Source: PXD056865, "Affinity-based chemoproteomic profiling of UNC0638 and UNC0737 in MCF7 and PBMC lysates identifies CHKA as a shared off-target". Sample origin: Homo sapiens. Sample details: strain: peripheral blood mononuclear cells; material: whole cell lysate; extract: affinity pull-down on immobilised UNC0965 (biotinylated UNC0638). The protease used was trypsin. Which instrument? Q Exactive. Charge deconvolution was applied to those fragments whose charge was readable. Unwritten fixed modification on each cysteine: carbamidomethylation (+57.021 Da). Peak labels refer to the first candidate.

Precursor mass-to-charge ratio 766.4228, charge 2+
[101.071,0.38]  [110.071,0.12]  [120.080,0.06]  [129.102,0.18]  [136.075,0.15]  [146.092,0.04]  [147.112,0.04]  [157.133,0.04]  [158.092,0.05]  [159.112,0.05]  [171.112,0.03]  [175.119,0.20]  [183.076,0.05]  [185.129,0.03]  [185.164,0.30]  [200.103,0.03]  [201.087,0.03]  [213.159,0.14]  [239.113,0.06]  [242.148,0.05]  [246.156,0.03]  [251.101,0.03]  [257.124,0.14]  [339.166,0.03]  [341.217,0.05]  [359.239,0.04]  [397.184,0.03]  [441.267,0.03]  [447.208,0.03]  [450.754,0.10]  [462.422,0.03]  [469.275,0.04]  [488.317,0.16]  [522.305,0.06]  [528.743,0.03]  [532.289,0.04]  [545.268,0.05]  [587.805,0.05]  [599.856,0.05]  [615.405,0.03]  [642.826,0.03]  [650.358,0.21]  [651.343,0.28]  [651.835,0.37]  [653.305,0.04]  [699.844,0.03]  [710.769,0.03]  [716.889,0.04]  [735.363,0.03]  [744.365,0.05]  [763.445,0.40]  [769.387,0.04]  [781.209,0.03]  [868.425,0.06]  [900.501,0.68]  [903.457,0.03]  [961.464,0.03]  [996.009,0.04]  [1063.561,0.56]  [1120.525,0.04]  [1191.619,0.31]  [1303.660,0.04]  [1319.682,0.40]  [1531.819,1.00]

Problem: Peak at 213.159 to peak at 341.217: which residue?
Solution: For a gap of 128.058, the match is glutamine (Q), with residue mass 128.059.

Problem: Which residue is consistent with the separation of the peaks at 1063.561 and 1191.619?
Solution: That is a gap of 128.058, so it matches glutamine (Q) (residue mass 128.059).

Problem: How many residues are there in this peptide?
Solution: 12 residues.

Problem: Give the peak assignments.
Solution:
| m/z | ion |
|---|---|
| 900.501 | y7 |
| 1063.561 | y8 |
| 763.445 | y6 |
| 1319.682 | y10 |
| 101.071 | Q immonium |
| 651.835 | y10-NH3^2 |
| 1191.619 | y9 |
| 185.164 | a2 |
| 650.358 | y5 |
| 175.119 | y1 |
| 136.075 | Y immonium |
| 213.159 | b2 |
| 257.124 | int. QQ |
| 110.071 | H immonium |
| 450.754 | y7^2 |
| 522.305 | y4 |
| 242.148 | int. IQ |
| 341.217 | b3 |
| 158.092 | y1-NH3 |
| 587.805 | y9-NH3^2 |
| 359.239 | y3 |
| 157.133 | int. LA-CO |
| 532.289 | y8^2 |
| 469.275 | b4 |
| 716.889 | y11^2 |
| 246.156 | y2 |
| 185.129 | int. LA |

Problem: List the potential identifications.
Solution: VIQQYHLQYLAR
Probability correct: 99%

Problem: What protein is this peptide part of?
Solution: Nck-associated protein 1-like (NCKAP1L, P55160), residues 424 to 435.

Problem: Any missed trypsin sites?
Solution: None.